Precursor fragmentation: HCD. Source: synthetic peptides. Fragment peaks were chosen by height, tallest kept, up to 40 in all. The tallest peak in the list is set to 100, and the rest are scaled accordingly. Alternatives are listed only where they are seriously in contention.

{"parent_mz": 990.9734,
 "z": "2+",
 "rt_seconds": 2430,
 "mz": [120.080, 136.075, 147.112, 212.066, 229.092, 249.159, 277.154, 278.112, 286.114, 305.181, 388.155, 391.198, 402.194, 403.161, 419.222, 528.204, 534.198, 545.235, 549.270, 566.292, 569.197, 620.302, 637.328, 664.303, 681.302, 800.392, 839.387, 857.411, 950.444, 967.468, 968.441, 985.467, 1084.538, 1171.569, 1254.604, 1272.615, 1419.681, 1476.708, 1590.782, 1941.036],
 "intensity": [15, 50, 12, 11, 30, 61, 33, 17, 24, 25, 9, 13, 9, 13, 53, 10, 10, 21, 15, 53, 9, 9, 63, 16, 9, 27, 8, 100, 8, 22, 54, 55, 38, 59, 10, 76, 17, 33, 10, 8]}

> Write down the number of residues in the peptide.
A total of 18 residues.

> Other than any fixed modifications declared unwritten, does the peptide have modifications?
None to report.

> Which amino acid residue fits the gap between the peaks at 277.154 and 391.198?
Taking the difference yields 114.044, in agreement with asparagine (N), residue mass 114.043.

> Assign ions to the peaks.
| m/z | ion |
|---|---|
| 147.112 | y1 |
| 305.181 | y3 |
| 419.222 | y4 |
| 566.292 | y5 |
| 637.328 | y6 |
| 800.392 | y7 |
| 857.411 | y8 |
| 985.467 | y9 |
| 1084.538 | y10 |
| 1171.569 | y11 |
| 1272.615 | y12 |
| 1419.681 | y13 |
| 1476.708 | y14 |
| 277.154 | b2 |
| 391.198 | b3 |
| 402.194 | y4-NH3 |
| 549.270 | y5-NH3 |
| 620.302 | y6-NH3 |
| 967.468 | y9-H2O |
| 968.441 | y9-NH3 |
| 1254.604 | y12-H2O |
| 545.235 | b5-NH3 |
| 249.159 | a2 |
| 229.092 | int. NN |
| 278.112 | int. YN |
| 286.114 | int. NNG |
| 120.080 | imm. F |
| 136.075 | imm. Y |

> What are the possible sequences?
LYNNGFTSVQGYAFNGTK, probability 99%

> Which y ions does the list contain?
y1, y3, y4, y5, y6, y7, y8, y9, y10, y11, y12, y13 and y14.